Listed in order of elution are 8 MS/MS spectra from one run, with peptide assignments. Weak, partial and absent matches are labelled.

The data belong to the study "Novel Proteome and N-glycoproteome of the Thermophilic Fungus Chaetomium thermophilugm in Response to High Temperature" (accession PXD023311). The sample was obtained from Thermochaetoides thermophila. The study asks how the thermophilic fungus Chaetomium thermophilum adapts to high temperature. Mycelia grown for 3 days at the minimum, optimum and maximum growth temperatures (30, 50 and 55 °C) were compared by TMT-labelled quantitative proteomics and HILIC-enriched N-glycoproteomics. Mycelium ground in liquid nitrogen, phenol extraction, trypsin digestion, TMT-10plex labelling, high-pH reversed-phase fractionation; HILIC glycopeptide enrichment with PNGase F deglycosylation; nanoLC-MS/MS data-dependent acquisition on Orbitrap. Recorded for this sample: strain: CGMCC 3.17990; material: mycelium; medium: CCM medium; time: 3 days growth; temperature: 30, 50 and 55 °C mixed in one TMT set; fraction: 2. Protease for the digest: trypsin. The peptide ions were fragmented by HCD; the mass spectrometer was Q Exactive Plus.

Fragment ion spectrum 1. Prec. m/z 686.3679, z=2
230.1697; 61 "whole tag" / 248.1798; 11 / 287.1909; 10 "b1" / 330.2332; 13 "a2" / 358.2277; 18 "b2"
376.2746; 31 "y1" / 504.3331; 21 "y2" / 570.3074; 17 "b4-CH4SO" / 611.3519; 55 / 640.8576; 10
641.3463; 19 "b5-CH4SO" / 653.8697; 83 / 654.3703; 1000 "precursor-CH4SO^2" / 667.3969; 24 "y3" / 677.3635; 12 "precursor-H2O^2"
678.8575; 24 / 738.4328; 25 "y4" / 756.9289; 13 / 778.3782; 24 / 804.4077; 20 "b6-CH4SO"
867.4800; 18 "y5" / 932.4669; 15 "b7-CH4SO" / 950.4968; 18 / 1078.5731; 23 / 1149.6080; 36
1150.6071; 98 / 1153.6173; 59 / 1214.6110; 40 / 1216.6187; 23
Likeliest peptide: [+229.1629]-GAM[+15.9949]EAYQK[+229.1629]
Assignment confidence: fairly confident
Runners-up: -

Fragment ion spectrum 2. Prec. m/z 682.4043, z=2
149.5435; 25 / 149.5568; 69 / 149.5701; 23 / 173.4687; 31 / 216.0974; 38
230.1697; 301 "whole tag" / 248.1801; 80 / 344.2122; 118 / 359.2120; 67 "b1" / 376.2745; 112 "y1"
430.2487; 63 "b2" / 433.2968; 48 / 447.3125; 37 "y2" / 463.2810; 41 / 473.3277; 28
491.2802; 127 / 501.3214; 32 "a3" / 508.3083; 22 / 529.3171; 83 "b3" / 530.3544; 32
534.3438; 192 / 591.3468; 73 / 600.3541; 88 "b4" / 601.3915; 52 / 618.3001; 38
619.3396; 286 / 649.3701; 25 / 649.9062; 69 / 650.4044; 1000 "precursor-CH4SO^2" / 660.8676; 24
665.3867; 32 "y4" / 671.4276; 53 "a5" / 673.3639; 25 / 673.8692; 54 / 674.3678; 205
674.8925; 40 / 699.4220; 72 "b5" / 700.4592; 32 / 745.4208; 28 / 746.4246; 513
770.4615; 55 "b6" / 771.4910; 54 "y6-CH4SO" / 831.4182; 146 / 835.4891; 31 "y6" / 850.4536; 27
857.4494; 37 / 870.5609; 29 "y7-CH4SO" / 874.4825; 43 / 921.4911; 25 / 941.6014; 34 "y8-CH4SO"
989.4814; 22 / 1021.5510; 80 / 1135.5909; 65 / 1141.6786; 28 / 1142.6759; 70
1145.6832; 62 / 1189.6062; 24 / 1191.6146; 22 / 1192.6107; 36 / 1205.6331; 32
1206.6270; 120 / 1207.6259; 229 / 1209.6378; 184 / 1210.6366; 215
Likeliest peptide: [+229.1629]-EAVAVAM[+15.9949]AK[+229.1629]
Assignment confidence: fairly confident
Runners-up: -
Probably mixed in: [+229.1629]-NFQPDTGK[+229.1629], charge 2, m/z 682.88; its peaks: y2 433.30, b2 491.28, y3 534.34, b3 619.34, y4 649.37, y5 746.42, b5 831.42, y6 874.48, b7 989.48, y7 1021.55

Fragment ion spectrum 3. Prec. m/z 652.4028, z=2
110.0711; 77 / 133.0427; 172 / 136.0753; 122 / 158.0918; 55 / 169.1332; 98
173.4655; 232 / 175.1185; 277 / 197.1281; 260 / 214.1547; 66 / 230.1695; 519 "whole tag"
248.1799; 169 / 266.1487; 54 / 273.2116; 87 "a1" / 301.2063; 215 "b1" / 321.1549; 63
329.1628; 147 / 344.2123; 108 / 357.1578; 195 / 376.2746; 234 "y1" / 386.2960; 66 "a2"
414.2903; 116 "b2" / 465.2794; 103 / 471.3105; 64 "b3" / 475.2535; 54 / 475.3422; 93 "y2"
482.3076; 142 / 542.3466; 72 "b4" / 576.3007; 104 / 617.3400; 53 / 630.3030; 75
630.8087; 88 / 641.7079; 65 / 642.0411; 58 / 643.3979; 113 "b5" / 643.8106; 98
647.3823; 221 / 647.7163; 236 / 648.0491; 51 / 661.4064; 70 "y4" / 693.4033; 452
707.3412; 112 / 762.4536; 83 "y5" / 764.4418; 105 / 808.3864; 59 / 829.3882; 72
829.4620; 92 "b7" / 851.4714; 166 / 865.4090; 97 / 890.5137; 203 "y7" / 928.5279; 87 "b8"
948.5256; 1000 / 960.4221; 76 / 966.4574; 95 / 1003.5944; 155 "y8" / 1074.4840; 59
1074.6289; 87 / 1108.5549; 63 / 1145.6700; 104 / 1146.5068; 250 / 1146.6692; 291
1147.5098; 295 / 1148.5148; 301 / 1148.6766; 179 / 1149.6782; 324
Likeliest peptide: [+229.1629]-AIGATGEVK[+229.1629]
Assignment confidence: confident
Runners-up: -

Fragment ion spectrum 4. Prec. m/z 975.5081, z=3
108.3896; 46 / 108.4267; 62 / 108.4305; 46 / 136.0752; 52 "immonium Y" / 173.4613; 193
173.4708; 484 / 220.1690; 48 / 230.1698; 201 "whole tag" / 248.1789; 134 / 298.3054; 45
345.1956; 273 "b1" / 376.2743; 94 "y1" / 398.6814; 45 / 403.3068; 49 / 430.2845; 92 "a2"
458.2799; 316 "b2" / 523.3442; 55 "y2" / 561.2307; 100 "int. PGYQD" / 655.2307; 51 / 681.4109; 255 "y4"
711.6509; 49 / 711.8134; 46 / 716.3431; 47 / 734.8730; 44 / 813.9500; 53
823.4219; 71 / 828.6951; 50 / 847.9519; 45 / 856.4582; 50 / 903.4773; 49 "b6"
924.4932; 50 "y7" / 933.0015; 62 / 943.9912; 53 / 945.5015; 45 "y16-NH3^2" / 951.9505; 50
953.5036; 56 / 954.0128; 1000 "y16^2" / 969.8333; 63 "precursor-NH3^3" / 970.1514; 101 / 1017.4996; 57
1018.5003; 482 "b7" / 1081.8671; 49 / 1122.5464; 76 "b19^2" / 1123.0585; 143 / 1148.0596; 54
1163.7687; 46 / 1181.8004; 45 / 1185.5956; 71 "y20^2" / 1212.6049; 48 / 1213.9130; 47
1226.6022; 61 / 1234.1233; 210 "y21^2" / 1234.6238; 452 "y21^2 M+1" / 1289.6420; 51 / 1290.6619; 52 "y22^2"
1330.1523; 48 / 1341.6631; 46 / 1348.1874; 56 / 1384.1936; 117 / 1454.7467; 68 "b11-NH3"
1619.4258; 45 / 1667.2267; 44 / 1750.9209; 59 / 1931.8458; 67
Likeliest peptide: [+229.1629]-DIPGYQDPVTRPAPTYGADGTFK[+229.1629]
Assignment confidence: fairly confident
Runners-up: -

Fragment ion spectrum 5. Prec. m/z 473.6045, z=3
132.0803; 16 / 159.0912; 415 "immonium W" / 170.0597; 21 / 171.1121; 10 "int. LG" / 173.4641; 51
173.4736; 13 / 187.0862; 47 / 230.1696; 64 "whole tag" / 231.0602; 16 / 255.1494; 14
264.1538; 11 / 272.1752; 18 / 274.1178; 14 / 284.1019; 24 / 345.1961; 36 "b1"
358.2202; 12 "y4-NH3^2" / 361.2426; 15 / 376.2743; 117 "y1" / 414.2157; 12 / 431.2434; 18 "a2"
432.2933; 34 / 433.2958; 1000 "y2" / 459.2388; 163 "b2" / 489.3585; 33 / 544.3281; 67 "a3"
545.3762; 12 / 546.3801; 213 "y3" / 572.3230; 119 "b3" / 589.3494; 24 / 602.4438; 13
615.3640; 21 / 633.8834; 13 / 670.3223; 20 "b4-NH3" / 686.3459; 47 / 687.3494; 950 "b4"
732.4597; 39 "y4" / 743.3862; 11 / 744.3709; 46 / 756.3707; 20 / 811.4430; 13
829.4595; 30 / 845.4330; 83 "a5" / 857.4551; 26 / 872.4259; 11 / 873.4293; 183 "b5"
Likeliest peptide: [+229.1629]-DNLDWLGK[+229.1629]
Assignment confidence: confident
Runners-up: -

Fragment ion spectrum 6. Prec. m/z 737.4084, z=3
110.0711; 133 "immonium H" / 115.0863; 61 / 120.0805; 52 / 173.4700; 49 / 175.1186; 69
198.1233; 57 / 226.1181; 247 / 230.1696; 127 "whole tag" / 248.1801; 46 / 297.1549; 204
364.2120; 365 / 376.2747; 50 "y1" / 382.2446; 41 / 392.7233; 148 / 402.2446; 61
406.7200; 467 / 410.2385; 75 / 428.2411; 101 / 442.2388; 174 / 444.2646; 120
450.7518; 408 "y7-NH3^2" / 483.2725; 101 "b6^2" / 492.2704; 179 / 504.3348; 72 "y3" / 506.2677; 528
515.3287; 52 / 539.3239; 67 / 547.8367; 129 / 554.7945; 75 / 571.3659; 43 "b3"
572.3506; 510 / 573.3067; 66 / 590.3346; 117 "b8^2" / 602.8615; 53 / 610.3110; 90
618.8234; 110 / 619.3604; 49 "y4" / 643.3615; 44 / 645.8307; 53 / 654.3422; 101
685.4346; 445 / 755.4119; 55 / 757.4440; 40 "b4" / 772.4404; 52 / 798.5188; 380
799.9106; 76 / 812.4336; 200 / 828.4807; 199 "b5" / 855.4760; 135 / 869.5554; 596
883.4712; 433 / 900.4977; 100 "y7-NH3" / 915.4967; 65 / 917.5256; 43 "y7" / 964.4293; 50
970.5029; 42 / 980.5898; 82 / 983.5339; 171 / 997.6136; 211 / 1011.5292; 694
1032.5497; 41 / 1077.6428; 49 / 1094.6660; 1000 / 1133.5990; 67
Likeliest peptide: [+229.1629]-IIDWAHITNANIDAGK[+229.1629]
Assignment confidence: fairly confident
Runners-up: -

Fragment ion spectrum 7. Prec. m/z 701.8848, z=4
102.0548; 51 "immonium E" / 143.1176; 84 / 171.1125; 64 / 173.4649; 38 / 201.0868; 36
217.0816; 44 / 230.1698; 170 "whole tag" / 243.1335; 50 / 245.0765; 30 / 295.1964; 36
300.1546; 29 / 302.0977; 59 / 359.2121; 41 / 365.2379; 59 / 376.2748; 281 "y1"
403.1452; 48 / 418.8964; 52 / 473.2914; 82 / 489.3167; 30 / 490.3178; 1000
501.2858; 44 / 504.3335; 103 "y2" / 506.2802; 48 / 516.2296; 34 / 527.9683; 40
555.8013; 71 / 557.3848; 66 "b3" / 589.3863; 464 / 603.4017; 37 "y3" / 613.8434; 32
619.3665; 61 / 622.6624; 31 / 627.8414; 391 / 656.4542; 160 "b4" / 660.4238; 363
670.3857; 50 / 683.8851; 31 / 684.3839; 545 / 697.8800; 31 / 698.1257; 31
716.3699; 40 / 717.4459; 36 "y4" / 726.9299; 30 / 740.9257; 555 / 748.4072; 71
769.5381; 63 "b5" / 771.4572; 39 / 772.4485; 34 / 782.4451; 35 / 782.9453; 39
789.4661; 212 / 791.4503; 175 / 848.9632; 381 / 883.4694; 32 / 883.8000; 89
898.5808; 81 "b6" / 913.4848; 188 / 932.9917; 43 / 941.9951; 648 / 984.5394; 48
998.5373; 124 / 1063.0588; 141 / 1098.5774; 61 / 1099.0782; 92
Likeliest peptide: [+229.1629]-TILVIEPDSLANMVTNM[+15.9949]NVQK[+229.1629]
Assignment confidence: leaning
Runners-up: [+229.1629]-TILVIEPDSLANM[+15.9949]VTNMNVQK[+229.1629] [doubtful]
Localization is not certain.

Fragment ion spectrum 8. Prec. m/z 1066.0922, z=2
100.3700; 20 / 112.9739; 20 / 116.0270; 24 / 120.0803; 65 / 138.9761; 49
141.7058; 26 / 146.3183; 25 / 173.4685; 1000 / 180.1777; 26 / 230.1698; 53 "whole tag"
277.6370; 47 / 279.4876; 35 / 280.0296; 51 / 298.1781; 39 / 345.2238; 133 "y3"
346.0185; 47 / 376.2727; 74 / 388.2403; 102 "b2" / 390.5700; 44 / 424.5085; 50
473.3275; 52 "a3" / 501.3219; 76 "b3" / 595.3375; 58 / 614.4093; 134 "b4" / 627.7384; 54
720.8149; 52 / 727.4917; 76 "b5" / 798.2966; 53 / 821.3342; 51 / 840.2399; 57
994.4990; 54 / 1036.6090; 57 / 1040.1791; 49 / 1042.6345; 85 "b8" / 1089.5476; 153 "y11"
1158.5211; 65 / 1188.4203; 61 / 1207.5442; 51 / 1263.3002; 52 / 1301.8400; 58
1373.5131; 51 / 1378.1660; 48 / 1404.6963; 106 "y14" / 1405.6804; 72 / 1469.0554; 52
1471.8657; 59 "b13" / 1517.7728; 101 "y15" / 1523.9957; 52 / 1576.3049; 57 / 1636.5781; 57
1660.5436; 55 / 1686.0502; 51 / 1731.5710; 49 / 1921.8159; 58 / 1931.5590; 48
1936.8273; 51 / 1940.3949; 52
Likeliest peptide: [+229.1629]-ASILLSLDGTTAVAEDIGR
Assignment confidence: fairly confident
Runners-up: -